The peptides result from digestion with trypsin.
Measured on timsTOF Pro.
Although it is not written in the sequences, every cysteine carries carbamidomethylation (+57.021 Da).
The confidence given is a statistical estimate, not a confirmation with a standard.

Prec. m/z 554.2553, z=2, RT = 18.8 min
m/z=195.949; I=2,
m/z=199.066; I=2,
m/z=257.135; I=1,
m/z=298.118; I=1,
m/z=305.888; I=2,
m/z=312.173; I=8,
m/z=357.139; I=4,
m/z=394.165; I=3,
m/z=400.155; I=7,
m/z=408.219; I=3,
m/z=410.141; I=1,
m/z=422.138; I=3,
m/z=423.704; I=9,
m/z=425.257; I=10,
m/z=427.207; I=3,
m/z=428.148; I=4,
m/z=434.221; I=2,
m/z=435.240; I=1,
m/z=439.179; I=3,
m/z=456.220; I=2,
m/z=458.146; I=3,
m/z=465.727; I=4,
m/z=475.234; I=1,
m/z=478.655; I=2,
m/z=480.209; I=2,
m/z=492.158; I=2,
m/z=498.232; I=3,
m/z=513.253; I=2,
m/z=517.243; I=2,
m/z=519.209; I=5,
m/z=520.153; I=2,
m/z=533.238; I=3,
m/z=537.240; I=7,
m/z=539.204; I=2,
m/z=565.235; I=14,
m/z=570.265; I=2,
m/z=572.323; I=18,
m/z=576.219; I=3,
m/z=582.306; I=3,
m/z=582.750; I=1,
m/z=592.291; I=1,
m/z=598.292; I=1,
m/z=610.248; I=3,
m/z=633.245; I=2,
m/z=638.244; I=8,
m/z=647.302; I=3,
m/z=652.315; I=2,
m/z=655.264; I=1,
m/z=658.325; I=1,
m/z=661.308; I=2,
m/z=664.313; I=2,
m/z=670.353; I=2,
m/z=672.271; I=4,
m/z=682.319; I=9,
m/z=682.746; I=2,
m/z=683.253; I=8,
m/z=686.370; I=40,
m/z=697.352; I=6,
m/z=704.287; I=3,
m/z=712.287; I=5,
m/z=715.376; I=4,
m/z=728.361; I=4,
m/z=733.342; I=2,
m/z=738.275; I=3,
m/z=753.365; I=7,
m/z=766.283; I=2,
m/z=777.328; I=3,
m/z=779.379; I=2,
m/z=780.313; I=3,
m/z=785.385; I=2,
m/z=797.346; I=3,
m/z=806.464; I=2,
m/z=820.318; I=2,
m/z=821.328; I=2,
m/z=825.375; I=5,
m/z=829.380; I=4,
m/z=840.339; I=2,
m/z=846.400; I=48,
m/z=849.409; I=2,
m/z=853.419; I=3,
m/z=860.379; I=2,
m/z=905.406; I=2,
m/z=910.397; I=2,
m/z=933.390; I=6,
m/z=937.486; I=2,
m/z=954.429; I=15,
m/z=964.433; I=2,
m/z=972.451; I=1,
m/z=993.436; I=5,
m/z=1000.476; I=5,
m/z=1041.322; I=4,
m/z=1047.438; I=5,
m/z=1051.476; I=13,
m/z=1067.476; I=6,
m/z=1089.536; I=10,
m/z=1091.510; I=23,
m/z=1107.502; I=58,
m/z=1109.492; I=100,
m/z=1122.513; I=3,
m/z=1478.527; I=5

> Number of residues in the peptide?
The peptide is 9 residues long.

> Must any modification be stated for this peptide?
None to report.

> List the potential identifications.
#1 GGFCNFIHR | high

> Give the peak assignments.
312.17  y(2)
422.14  b(4)
423.70  y(6)^2
425.26  y(3)
517.24  y(8)-17^2
572.32  y(4)
683.25  b(6)
686.37  y(5)
829.38  y(6)-17
846.40  y(6)
933.39  b(8)
1107.50  p

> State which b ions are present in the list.
b4, b6 and b8.

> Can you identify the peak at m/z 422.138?
The annotation at m/z 422.138 is b(4), which stands for the first 4 residues (GGFC), charge 1+.

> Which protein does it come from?
RNA-binding domain-containing protein (PDIGIT_LOCUS10942, A0A9W4UMN5), residues 159 to 167.